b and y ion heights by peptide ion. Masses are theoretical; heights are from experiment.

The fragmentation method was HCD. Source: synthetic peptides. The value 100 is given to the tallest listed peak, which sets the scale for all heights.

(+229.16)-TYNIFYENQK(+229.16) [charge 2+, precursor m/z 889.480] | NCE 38
331.2179:53 b_1
376.2757:43 y_1
494.2812:31 b_2
504.3343:22 y_2
608.3242:100 b_3
618.3773:34 y_3
721.4082:52 b_4
747.4199:21 y_4
868.4766:41 b_5
910.4832:25 y_5
1031.5399:14 b_6
1057.5516:25 y_6
1160.5825:14 b_7
1170.6356:5 y_7
1274.6255:6 b_8
1284.6786:5 y_8
1402.6841:3 b_9
1447.7419:4 y_9

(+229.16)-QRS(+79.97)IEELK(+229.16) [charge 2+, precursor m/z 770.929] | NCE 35
358.2288:37 b_1
376.2757:100 y_1
489.3598:63 y_2
514.3299:59 b_2
618.4024:50 y_3
747.4450:28 y_4
860.5291:45 y_5

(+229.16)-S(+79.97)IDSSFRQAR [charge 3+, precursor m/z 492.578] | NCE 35
175.1190:17 y_1
246.1561:4 y_2
265.6615:1 y_4^2
339.1957:3 y_5^2
374.2146:9 y_3
382.7117:2 y_6^2
397.1686:4 b_1
426.2278:100 y_7^2
483.7412:5 y_8^2
540.2833:6 y_9^2
551.7602:1 b_7^2
625.2796:9 b_3

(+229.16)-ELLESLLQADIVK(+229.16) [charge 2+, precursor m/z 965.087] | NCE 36
359.2128:69 b_1
376.2757:100 y_1
472.2969:64 b_2
475.3441:47 y_2
585.3809:44 b_3
588.4282:73 y_3
703.4551:26 y_4
714.4235:65 b_4
774.4922:36 y_5
801.4556:63 b_5
902.5508:37 y_6
914.5396:55 b_6
1015.6349:29 y_7
1027.6237:33 b_7
1128.7190:8 y_8
1155.6823:28 b_8
1215.7510:20 y_9
1226.7194:10 b_9
1341.7463:27 b_10
1344.7936:12 y_10
1454.8303:11 b_11
1457.8777:9 y_11

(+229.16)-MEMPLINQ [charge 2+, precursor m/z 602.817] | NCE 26
147.0764:17 y_1
261.1194:39 y_2
374.2034:6 y_3
490.2533:5 b_2
621.2938:35 b_3
831.4306:100 b_5
944.5146:86 b_6
1058.5576:27 b_7

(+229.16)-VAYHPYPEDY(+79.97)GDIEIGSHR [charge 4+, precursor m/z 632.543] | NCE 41
156.5926:3 y_2^2
175.1190:52 y_1
200.1086:4 y_3^2
228.6193:5 y_4^2
285.1613:4 y_5^2
312.1779:11 y_2
329.2386:17 b_1
350.7026:32 b_4^2
399.2099:9 y_3
399.2290:10 b_5^2
400.2757:38 b_2
447.8539:3 y_11^3
456.2314:100 y_4
480.7607:24 b_6^2
563.3391:75 b_3
569.3154:64 y_5
593.8083:10 b_8^2
651.3218:32 b_9^2
698.3580:42 y_6
700.3979:77 b_4
772.8367:7 b_10^2
797.4507:8 b_5
801.3474:5 b_11^2
811.4421:7 y_7
858.8608:26 b_12^2
926.4690:3 y_8
960.5141:29 b_6
983.4905:3 y_9
1341.5471:3 y_11

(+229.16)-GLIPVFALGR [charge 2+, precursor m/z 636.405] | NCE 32
175.1190:30 y_1
232.1404:6 y_2
287.1917:17 b_1
345.2245:3 y_3
400.2757:62 b_2
416.2616:5 y_4
513.3598:100 b_3
563.3300:5 y_5
610.4125:2 b_4
662.3984:3 y_6
709.4810:41 b_5
759.4512:98 y_7
856.5494:17 b_6
872.5353:21 y_8
927.5865:26 b_7
985.6193:8 y_9
1040.6705:8 b_8
1097.6920:10 b_9

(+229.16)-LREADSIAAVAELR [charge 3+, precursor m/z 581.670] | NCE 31
175.1190:10 y_1
250.1813:3 b_2^2
288.2030:48 y_2
314.7026:3 b_3^2
407.7346:100 b_5^2
417.2456:2 y_3
451.2507:19 b_6^2
488.2827:17 y_4
507.7927:16 b_7^2
543.3113:35 b_8^2
578.8298:54 b_9^2
587.3511:18 y_5
628.3640:32 b_10^2
658.3882:23 y_6
663.8826:30 b_11^2
728.4039:64 b_12^2
729.4254:31 y_7
784.9459:3 b_13^2
814.4620:2 b_5
842.5094:4 y_8
901.4941:3 b_6
929.5414:38 y_9
1014.5781:3 b_7
1085.6152:2 b_8
1156.6523:4 b_9
1255.7208:1 b_10

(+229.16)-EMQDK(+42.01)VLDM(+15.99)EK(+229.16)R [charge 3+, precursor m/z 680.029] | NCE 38
175.1190:50 y_1
266.6920:100 y_2^2
331.2133:38 y_3^2
359.2128:61 b_1
404.7310:41 y_4^2
452.2258:14 b_5^2
490.2533:21 b_2
501.7600:4 b_6^2
518.7866:1 y_6^2
532.3768:11 y_2
568.3207:2 y_7^2
618.3119:16 b_3
653.3735:15 y_8^2
661.4194:2 y_3
733.3388:59 b_4
808.4548:16 y_4
840.4365:2 y_11^2
903.4443:32 b_5
923.4818:3 y_5
932.4835:4 b_11^2
1002.5128:19 b_6
1036.5658:2 y_6
1115.5968:4 b_7
1230.6238:19 b_8

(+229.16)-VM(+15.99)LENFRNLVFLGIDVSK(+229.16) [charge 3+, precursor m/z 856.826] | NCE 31
329.2386:29 b_1
376.2757:29 y_1
463.3078:43 y_2
562.3762:86 y_3
568.3102:14 b_7^2
677.4031:71 y_4
681.8737:14 b_9^2
731.4079:29 b_10^2
790.4872:14 y_5
804.9421:29 b_11^2
847.5087:86 y_6
861.4841:57 b_12^2
889.9949:29 b_13^2
926.0381:29 y_14^2
946.5369:29 b_14^2
960.5927:29 y_7
1004.0504:100 b_15^2
1047.1014:14 y_16^2
1053.5846:29 b_16^2
1107.6611:43 y_8
1120.6191:29 y_17^2

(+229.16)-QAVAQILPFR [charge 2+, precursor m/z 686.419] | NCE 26
175.1190:45 y_1
358.2288:76 b_1
419.2401:46 y_3
429.2659:36 b_2
528.3343:41 b_3
532.3242:10 y_4
599.3714:10 b_4
727.4300:49 b_5
773.4669:15 y_6
840.5141:50 b_6
844.5040:40 y_7
943.5724:30 y_8
953.5981:100 b_7
1014.6095:79 y_9